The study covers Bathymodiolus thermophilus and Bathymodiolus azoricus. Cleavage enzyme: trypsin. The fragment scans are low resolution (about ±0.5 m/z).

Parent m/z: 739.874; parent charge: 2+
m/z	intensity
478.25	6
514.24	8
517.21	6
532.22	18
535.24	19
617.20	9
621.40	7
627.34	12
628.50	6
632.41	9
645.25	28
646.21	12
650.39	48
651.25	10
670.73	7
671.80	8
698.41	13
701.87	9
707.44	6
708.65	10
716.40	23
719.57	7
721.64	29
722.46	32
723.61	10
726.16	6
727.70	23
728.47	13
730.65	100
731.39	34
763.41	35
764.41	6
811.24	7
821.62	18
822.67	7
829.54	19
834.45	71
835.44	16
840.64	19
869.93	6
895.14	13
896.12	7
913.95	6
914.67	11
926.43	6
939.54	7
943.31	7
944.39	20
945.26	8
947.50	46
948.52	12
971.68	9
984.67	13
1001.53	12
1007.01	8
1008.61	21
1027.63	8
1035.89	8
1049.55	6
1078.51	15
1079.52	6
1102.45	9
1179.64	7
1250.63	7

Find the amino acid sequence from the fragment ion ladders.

The precursor ion at m/z 739.874 carries charge 2+, so its neutral mass is 1477.733 Da.

Starting from water plus a proton (19.018), the y series reads from the C-terminus:
y(n) 478.25: +459.23 = residues not identified by this step
y(n) 535.24: +56.99 = G
y(n) 650.39: +115.15 = D
y(n) 763.41: +113.02 = L/I
y(n) 834.45: +71.04 = A
y(n) 947.50: +113.05 = L/I
y(n) 1078.51: +131.01 = M
y(n) 1179.64: +101.13 = T
y(n) 1250.63: +70.99 = A
Remaining mass between the last y ion and MH+: 228.11 = possibly D + L/I, or E + V, or M + P, or N + N (order not shown)

b ions in order from the N-terminus, measured from a proton (1.007):
b(n) 532.22: +531.21 = residues not identified by this step
b(n) 645.25: +113.03 = L/I
b(n) 716.40: +71.15 = A
b(n) 829.54: +113.14 = L/I
b(n) 944.39: +114.85 = D
b(n) 1001.53: +57.14 = G
b(n) 1102.45: +100.92 = T
Taking water and the last b ion from MH+ leaves 358.28 = residues not identified by this step

The steps fix (228.11 Da)ATMLALDGT(358.28 Da), where a mass stands for residues that they leave open. I and L are not distinguished.

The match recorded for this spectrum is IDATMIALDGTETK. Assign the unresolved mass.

228.11 = ID (calculated 228.111)
358.28 = ETK (calculated 358.185)
The peptide's calculated mass is 1477.733 Da.

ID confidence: very high, 99%
Peak identities:
- y4, 478.25
- y5, 535.24
- y6, 650.39
- y7, 763.41
- y8, 834.45
- y9, 947.50
- y10, 1078.51
- y11, 1179.64
- y12, 1250.63
- b5, 532.22
- b6, 645.25
- b7, 716.40
- b8, 829.54
- b9, 944.39
- b10, 1001.53
- b11, 1102.45
- y5-H2O, 517.21
- b5-H2O, 514.24
- b6-H2O, 627.34
- b7-H2O, 698.41
- b9-H2O, 926.43
- precursor-H2O++, 730.65
- b6-H2O iso1, 628.50
- b6 iso1, 646.21
- y6 iso1, 651.25
- y7 iso1, 764.41
- y8 iso1, 835.44
- b9 iso1, 945.26
- y9 iso1, 948.52
- y10 iso1, 1079.52